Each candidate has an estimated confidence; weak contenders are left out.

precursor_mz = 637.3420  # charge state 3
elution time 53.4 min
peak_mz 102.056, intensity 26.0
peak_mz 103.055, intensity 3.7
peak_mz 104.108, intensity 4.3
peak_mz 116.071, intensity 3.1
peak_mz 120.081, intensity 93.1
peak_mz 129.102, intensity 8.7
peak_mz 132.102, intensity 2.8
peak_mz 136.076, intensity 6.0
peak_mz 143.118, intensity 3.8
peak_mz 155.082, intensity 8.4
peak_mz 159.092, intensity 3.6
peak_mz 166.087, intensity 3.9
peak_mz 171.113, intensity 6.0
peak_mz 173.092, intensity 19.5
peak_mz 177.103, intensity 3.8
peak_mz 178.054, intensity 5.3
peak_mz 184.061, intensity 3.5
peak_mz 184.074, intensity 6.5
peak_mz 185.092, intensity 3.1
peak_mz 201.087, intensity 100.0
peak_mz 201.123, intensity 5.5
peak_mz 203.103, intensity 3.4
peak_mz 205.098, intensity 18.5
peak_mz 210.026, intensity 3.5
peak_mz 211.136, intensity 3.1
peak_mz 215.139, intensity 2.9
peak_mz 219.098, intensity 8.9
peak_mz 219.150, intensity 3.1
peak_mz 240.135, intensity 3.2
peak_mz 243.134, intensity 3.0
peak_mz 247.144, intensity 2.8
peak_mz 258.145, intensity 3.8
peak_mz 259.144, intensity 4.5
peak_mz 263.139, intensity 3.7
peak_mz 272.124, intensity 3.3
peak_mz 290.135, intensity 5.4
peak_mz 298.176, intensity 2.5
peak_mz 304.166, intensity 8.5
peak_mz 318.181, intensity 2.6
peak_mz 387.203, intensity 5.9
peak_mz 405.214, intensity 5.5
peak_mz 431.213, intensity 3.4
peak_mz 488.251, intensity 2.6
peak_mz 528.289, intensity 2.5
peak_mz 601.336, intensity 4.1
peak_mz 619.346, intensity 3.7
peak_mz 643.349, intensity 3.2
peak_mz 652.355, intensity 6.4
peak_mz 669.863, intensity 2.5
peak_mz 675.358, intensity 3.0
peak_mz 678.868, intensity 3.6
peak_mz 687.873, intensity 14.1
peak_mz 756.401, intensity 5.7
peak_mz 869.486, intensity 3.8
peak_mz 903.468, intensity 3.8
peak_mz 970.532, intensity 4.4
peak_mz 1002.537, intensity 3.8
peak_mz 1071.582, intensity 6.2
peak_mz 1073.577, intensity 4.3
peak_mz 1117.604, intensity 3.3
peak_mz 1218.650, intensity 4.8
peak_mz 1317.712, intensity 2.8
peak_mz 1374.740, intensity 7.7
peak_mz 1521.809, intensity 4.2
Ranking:
  FGVTTLDIVRSNAFVAEA, 99%
Modifications: none
Molecular formula: C86H136N22O27
Calculated mass: 1908.9945 Da
Share of listed intensity explained: 71%
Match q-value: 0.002
Precursor neutral mass: 1909.004 Da
Annotated peaks:
peak_mz 102.056, intensity 26.0, ion imm E
peak_mz 103.055, intensity 3.7, ion none
peak_mz 104.108, intensity 4.3, ion none
peak_mz 116.071, intensity 3.1, ion none
peak_mz 120.081, intensity 93.1, ion imm F
peak_mz 129.102, intensity 8.7, ion none
peak_mz 132.102, intensity 2.8, ion none
peak_mz 136.076, intensity 6.0, ion none
peak_mz 143.118, intensity 3.8, ion internal VA-CO
peak_mz 155.082, intensity 8.4, ion none
peak_mz 159.092, intensity 3.6, ion none
peak_mz 166.087, intensity 3.9, ion none
peak_mz 171.113, intensity 6.0, ion internal VA
peak_mz 173.092, intensity 19.5, ion none
peak_mz 177.103, intensity 3.8, ion a2+
peak_mz 178.054, intensity 5.3, ion none
peak_mz 184.061, intensity 3.5, ion none
peak_mz 184.074, intensity 6.5, ion none
peak_mz 185.092, intensity 3.1, ion internal TT-H2O
peak_mz 201.087, intensity 100.0, ion y2-H2O+
peak_mz 201.123, intensity 5.5, ion internal VT
peak_mz 203.103, intensity 3.4, ion internal TT
peak_mz 205.098, intensity 18.5, ion b2+
peak_mz 210.026, intensity 3.5, ion none
peak_mz 211.136, intensity 3.1, ion none
peak_mz 215.139, intensity 2.9, ion internal TL
peak_mz 219.098, intensity 8.9, ion y2+
peak_mz 219.150, intensity 3.1, ion internal FV-CO
peak_mz 240.135, intensity 3.2, ion internal GVT-H2O
peak_mz 243.134, intensity 3.0, ion none
peak_mz 247.144, intensity 2.8, ion internal FV
peak_mz 258.145, intensity 3.8, ion internal GVT
peak_mz 259.144, intensity 4.5, ion none
peak_mz 263.139, intensity 3.7, ion none
peak_mz 272.124, intensity 3.3, ion y3-H2O+
peak_mz 290.135, intensity 5.4, ion y3+
peak_mz 298.176, intensity 2.5, ion none
peak_mz 304.166, intensity 8.5, ion b3+
peak_mz 318.181, intensity 2.6, ion internal AFV
peak_mz 387.203, intensity 5.9, ion b4-H2O+
peak_mz 405.214, intensity 5.5, ion b4+
peak_mz 431.213, intensity 3.4, ion internal TTLD
peak_mz 488.251, intensity 2.6, ion b5-H2O+
peak_mz 528.289, intensity 2.5, ion none
peak_mz 601.336, intensity 4.1, ion b6-H2O+
peak_mz 619.346, intensity 3.7, ion b6+
peak_mz 643.349, intensity 3.2, ion b12-H2O++
peak_mz 652.355, intensity 6.4, ion b12++
peak_mz 669.863, intensity 2.5, ion none
peak_mz 675.358, intensity 3.0, ion none
peak_mz 678.868, intensity 3.6, ion b13-H2O++
peak_mz 687.873, intensity 14.1, ion b13++
peak_mz 756.401, intensity 5.7, ion none
peak_mz 869.486, intensity 3.8, ion none
peak_mz 903.468, intensity 3.8, ion none
peak_mz 970.532, intensity 4.4, ion none
peak_mz 1002.537, intensity 3.8, ion none
peak_mz 1071.582, intensity 6.2, ion none
peak_mz 1073.577, intensity 4.3, ion none
peak_mz 1117.604, intensity 3.3, ion none
peak_mz 1218.650, intensity 4.8, ion none
peak_mz 1317.712, intensity 2.8, ion none
peak_mz 1374.740, intensity 7.7, ion b13+
peak_mz 1521.809, intensity 4.2, ion b14+

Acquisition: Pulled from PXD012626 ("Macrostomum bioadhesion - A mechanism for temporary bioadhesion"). Organism: Macrostomum lignano. Sample details: strain: DV1; material: tail tissue; extract: deglycosylated. Digestion enzyme: Lys-N. For these measurements the instrument was Q Exactive and fragmentation was done by HCD.